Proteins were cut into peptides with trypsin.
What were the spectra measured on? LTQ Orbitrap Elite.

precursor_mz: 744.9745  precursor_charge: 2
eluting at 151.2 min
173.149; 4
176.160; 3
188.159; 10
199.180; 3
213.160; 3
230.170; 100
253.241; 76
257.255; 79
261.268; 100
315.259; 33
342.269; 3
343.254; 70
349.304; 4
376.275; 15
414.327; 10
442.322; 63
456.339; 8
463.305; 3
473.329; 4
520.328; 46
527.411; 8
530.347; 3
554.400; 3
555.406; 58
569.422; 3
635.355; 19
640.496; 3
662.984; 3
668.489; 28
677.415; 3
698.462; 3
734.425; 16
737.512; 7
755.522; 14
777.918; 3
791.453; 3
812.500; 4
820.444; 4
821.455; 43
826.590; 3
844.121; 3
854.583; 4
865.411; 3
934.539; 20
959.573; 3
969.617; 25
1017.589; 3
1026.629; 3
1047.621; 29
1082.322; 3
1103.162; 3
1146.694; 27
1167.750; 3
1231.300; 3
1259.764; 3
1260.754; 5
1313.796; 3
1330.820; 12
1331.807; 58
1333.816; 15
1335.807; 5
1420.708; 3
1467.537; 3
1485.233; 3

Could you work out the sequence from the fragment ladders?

Since the precursor at m/z 744.9745 has charge 2+, its neutral mass is 1487.934 Da.

From a start of water plus a proton (19.018), the y ions read from the C-terminal end:
y1 376.275: +357.257 = K(+229.16)
y2 463.305: +87.030 = S
y3 520.328: +57.023 = G
y4 635.355: +115.027 = D
y5 734.425: +99.070 = V
y6 821.455: +87.030 = S
y7 934.539: +113.084 = L/I
y8 1047.621: +113.082 = L/I
y9 1146.694: +99.073 = V
Taking the last y ion from MH+ leaves 342.25 = L/I with the terminal +229.16

b series, read from the N-terminus, starting from a proton (1.007):
b1 343.254: +342.247 = L/I with the terminal +229.16
b2 442.322: +99.068 = V
b3 555.406: +113.084 = L/I
b4 668.489: +113.083 = L/I
b5 755.522: +87.033 = S
b6 854.583: +99.061 = V
b7 969.617: +115.034 = D
b8 1026.629: +57.012 = G
Beyond the last b ion, up to the whole peptide (MH+, less water): 444.30 = a gap that could be K(+229.16) + S

Match = (tmt)-LVLISVDGSK(tmt), mass (calc.) = 1487.933 Da. Telling L from I takes more than these masses.

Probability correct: 99%
Peak identities:
230.170 → whole tag
343.254 → b1
442.322 → b2
555.406 → b3
520.328 → y3
821.455 → y6
315.259 → a1
1047.621 → y8
668.489 → b4
1146.694 → y9
969.617 → b7
934.539 → y7
635.355 → y4
734.425 → y5
376.275 → y1
755.522 → b5
414.327 → a2
527.411 → a3
737.512 → b5-18
854.583 → b6
213.160 → internal VL
463.305 → y2
1026.629 → b8
826.590 → a6
640.496 → a4
Apparently also in the isolation window: (tmt)-ILIENFGPK(tmt), charge 2, m/z 744.96; its peaks: b2 456.339, y2 473.329, y3 530.347, b3 569.422, y4 677.415, b4 698.462, b6 959.573